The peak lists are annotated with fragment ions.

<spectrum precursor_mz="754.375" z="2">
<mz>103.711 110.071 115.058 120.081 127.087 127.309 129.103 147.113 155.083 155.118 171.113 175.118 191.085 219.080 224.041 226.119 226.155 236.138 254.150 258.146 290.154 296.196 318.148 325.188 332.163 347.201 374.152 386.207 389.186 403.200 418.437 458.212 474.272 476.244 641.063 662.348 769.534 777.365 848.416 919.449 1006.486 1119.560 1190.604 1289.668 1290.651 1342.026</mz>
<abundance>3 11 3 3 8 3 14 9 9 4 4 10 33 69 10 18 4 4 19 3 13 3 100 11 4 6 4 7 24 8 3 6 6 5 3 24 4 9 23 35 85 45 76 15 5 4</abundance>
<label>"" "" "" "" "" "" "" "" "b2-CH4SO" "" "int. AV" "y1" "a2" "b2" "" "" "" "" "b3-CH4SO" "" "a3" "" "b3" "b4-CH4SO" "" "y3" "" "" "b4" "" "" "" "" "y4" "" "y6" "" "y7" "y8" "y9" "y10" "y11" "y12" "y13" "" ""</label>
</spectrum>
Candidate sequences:
1. M[Oxidation]AVALSAADSVETAR (confidence 99%)
PTMs: oxidation on M1
Elemental formula: C61H106N18O24S
Theoretical neutral mass: 1506.7348 Da
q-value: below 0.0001
Protein match: Formate-dependent phosphoribosylglycinamide formyltransferase (purT, P39771)
Residues: 357-371
Taxon: Bacillus subtilis
Measured neutral mass: 1506.735 Da

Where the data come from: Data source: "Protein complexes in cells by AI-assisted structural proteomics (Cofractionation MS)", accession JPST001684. In terms of species, the sample is from Bacillus subtilis subsp. subtilis str. 168. Recorded for this sample: strain: 168. The protease used was trypsin. Instrument: Q Exactive.